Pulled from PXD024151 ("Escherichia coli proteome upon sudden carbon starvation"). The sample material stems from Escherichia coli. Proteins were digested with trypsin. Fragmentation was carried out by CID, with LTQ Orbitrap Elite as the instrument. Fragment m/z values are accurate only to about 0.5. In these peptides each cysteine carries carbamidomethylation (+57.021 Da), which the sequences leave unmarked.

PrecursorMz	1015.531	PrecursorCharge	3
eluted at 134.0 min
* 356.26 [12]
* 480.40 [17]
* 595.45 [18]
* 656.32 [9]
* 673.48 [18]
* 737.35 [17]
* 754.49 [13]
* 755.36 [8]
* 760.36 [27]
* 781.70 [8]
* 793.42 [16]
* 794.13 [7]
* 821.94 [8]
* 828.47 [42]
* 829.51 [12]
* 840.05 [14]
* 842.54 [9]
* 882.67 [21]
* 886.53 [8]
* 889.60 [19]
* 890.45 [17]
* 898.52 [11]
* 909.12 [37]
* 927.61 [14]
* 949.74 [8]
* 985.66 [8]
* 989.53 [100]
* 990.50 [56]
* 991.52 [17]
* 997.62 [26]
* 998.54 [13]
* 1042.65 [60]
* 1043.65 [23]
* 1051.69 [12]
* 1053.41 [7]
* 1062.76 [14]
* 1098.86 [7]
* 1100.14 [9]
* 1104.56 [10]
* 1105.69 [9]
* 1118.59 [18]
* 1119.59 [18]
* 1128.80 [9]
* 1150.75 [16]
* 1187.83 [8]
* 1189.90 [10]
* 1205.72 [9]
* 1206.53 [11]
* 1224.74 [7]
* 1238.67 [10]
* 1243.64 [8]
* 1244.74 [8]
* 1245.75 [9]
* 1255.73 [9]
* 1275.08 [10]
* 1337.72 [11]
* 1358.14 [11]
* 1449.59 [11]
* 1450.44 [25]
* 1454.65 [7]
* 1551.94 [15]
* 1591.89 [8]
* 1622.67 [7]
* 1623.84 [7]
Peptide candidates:
#1 NQIADLVGADPREIVFTSGATESDNLAIK	99%
Modifications: none; Chemical formula: C131H214N36O47; Theoretical neutral mass: 3043.5462 Da; Bond coverage: 11 of 28; Organism: Escherichia coli; Order not shown by the fragments: N1-I3, A4-V7, G8-A9, P11-V15, F16-T17, G19-T21, D24-L26, A27-K29
Identified fragments:
- y6+, 673.48
- y7+, 760.36
- y8+, 889.60
- y11+, 1118.59
- y12+, 1205.72
- b3+, 356.26
- b7+, 754.49
- b9+, 882.67
- b10+, 997.62
- b15+, 1591.89
- b26++, 1358.14
- b8-H2O+, 793.42
- b7+ isotope, 755.36
- b10+ isotope, 998.54